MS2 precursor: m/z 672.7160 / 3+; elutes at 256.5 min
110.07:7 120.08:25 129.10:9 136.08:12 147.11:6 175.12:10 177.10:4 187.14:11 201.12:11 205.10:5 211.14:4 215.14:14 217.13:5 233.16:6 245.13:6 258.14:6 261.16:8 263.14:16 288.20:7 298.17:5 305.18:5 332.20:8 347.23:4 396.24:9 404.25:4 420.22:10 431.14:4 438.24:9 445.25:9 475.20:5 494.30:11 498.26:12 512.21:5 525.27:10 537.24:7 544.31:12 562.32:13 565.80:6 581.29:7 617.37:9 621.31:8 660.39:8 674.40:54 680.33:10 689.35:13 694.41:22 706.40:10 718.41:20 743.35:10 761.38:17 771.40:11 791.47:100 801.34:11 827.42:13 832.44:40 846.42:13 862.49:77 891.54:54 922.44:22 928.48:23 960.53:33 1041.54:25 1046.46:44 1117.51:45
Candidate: TLVETPESALLAPSIFVTK
Estimated probability: 0.99
Modifications: none
Molecular formula: C93H154N20O29
Calculated monoisotopic mass: 2015.1191 Da
Precursor error: +3.5 ppm
Explained intensity: 35%
Bond coverage: 9 of 18
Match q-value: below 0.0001
Protein: E3 ubiquitin protein ligase (TGRH88_055480, A0A7J6JZQ5)
Protein's organism: Toxoplasma gondii
Observed mass: 2015.126 Da
Fragment annotation:
120.08 → imm F
129.10 → y1-H2O
147.11 → y1
187.14 → a2
215.14 → b2
298.17 → int. PSI
347.23 → y3
396.24 → y7^2
445.25 → int. PSIF
494.30 → y4
498.26 → int. PESAL
694.41 → y6
791.47 → y7
862.49 → y8
928.48 → b9
1041.54 → b10

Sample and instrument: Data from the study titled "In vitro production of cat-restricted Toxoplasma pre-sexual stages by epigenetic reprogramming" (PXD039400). Species in the dataset: Homo sapiens and Toxoplasma gondii RH. Experimental condition: strain: RH AP2XII-1 mAID / AP2XI-2 mAID; material: infected human foreskin fibroblast cells; genotype: AP2XII-1 and AP2XI-2 conditional double knockdown (auxin-inducible degron); treatment: indole-3-acetic acid (AP2 depletion); time: 48 h; medium: DMEM with 10% fetal bovine serum. Proteolysis: trypsin. Mass spectrometer used: Q Exactive HF.